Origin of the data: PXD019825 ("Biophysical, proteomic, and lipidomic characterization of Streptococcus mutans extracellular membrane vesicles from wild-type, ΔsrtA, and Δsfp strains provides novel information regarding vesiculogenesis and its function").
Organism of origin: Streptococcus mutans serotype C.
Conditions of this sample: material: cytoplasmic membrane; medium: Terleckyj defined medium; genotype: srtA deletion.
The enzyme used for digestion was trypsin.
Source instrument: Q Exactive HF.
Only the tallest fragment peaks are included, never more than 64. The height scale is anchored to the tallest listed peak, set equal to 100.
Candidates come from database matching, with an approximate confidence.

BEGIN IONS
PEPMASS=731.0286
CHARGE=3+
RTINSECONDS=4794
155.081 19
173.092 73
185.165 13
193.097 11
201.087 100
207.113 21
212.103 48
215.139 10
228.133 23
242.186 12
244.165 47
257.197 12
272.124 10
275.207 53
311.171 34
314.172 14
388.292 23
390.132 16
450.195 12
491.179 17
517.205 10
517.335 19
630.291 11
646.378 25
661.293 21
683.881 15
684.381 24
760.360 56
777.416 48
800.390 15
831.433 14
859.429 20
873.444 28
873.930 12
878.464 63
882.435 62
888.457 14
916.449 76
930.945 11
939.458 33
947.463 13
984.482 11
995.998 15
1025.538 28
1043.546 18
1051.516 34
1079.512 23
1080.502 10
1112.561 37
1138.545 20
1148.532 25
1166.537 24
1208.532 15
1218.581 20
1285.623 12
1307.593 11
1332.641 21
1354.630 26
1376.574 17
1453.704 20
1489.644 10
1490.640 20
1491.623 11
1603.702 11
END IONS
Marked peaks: no assignments
First choice: unknown
Observed mass: 2190.064 Da